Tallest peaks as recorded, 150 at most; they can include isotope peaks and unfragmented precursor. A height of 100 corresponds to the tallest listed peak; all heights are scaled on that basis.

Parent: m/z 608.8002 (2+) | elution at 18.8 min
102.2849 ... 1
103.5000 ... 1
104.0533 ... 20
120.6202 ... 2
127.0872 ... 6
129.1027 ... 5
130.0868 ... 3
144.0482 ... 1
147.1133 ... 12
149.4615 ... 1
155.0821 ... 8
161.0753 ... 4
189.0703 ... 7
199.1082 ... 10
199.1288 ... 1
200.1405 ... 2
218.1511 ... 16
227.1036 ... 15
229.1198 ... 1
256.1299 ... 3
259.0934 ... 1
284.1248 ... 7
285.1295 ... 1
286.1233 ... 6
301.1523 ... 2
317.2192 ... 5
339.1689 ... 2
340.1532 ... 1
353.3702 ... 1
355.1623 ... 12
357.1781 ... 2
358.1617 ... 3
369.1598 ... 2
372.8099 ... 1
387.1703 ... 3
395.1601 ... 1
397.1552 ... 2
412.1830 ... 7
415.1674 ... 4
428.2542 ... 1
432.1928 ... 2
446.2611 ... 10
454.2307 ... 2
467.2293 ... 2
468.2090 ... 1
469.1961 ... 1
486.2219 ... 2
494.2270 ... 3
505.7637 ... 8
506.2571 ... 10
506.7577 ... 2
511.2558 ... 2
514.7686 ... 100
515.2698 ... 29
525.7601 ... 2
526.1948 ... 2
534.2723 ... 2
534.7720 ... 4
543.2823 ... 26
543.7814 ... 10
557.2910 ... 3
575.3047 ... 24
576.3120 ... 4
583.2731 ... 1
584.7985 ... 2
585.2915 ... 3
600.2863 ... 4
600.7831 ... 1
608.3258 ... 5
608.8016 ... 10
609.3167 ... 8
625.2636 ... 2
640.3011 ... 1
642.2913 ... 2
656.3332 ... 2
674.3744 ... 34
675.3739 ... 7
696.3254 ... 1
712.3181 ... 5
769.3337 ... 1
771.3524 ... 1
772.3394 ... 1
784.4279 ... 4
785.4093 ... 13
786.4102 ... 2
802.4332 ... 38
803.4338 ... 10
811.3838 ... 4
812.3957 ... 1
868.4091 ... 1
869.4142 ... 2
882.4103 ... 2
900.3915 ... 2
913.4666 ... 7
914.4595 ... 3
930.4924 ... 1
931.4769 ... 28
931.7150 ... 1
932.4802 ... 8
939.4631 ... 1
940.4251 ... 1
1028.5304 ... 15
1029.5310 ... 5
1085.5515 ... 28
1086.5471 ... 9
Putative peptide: MGPEQVEEVAK
How sure: confident
Mods: none
Formula: C51H85N13O19S
Calculated monoisotopic mass: 1215.5805 Da
Matched intensity: 89%
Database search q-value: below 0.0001
From protein: F420-dependent methylenetetrahydromethanopterin dehydrogenase (mtd, Q6M099)
Protein positions: 43-53
Peak labels:
147.1133  y1
218.1511  y2
317.2192  y3
446.2611  y4
575.3047  y5
674.3744  y6
802.4332  y7
931.4769  y8
1028.5304  y9
514.7686  y9++
1085.5515  y10
543.2823  y10++
189.0703  b2
286.1233  b3
415.1674  b4
642.2913  b6
129.1027  y1-H2O
130.0868  y1-NH3
200.1405  y2-H2O
428.2542  y4-H2O
557.2910  y5-H2O
784.4279  y7-H2O
785.4093  y7-NH3
913.4666  y8-H2O
505.7637  y9-H2O++
506.2571  y9-NH3++
534.2723  y10-H2O++
397.1552  b4-H2O
526.1948  b5-NH3
625.2636  b6-NH3
161.0753  a2
387.1703  a4
600.2863  p-NH3++
608.8016  p++
127.0872  int. GP-CO
155.0821  int. GP
199.1082  int. PE-CO
227.1036  int. PE
229.1198  int. VE
259.0934  int. EE
284.1248  int. GPE
339.1689  int. EQV-H2O
340.1532  int. VEE-H2O
355.1623  int. PEQ
357.1781  int. EQV
358.1617  int. VEE
412.1830  int. GPEQ
454.2307  int. PEQV
486.2219  int. EQVE
583.2731  int. PEQVE
712.3181  int. PEQVEE
104.0533  immonium M
285.1295  int. GPE M+1
506.7577  y9-NH3++ M+1
515.2698  y9++ M+1
543.7814  y10++ M+1
576.3120  y5 M+1
600.7831  p-NH3++ M+1
675.3739  y6 M+1
786.4102  y7-NH3 M+1
803.4338  y7 M+1
932.4802  y8 M+1
1029.5310  y9 M+1
1086.5471  y10 M+1

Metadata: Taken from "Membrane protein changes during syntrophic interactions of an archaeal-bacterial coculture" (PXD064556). The study covers Nitratidesulfovibrio vulgaris str. Hildenborough and Methanococcus maripaludis S2. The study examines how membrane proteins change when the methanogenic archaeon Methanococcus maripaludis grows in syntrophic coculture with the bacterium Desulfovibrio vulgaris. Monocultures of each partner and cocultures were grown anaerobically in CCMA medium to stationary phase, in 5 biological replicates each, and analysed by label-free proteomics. The digestion used trypsin. The instrument in this experiment was Orbitrap Exploris 480; ions were fragmented by HCD.